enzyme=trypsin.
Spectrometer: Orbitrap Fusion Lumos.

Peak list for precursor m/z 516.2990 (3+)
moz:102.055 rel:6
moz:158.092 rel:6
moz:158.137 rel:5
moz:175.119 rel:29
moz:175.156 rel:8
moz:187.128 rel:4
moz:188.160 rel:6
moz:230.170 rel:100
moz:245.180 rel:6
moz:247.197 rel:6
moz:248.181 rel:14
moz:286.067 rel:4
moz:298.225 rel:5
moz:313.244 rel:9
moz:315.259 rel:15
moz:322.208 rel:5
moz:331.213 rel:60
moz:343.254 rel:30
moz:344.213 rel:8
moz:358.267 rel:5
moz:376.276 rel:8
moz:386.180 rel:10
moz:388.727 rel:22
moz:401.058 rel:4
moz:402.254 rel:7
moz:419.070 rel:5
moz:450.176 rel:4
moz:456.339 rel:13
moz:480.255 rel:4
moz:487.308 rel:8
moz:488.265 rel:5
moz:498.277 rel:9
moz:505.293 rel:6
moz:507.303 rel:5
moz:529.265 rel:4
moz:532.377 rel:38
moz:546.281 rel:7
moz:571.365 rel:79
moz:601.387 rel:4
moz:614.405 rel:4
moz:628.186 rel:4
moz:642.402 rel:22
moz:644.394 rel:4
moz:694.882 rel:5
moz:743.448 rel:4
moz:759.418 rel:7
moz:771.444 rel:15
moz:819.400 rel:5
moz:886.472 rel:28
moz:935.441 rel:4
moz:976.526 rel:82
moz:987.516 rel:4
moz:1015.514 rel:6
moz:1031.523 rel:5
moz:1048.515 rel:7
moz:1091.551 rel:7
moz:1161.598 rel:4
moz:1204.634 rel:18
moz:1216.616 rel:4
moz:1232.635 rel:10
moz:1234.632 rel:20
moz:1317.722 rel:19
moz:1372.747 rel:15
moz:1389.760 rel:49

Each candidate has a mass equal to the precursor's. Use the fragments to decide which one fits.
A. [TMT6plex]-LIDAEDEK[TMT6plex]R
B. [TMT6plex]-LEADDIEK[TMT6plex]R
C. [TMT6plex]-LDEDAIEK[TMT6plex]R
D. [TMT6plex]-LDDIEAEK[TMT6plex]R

Option A.

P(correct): 0.99
Marked peaks:
* 175.12 = y1
* 532.38 = y2
* 331.21 = y3++
* 388.73 = y4++
* 976.53 = y6
* 1091.55 = y7
* 546.28 = y7++
* 1204.63 = y8
* 343.25 = b1
* 456.34 = b2
* 571.37 = b3
* 642.40 = b4
* 771.44 = b5
* 886.47 = b6
* 1015.51 = b7
* 158.09 = y1-NH3
* 644.39 = y3-NH3
* 322.21 = y3-H2O++
* 759.42 = y4-NH3
* 480.26 = y6-NH3++
* 315.26 = a1
* 614.41 = a4
* 743.45 = a5
* 987.52 = a7
* 487.31 = int(EK[TMT6plex])
* 102.06 = immonium E
* 230.17 = intact tag